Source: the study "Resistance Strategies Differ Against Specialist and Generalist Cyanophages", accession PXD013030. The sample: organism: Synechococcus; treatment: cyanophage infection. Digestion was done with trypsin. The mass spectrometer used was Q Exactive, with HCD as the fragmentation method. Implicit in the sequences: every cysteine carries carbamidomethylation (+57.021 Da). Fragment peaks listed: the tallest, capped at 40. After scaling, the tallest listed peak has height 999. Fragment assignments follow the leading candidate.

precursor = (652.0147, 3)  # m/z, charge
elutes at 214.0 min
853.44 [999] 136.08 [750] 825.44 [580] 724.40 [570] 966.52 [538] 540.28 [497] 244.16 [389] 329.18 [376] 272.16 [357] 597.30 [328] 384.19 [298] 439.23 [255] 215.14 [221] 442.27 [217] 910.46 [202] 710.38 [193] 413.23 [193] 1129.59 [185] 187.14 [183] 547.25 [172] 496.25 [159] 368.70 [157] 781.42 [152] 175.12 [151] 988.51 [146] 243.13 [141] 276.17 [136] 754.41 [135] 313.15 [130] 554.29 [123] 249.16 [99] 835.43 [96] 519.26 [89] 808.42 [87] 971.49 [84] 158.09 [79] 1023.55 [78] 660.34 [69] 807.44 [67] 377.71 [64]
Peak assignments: -
Proposed peptides: no peptide assigned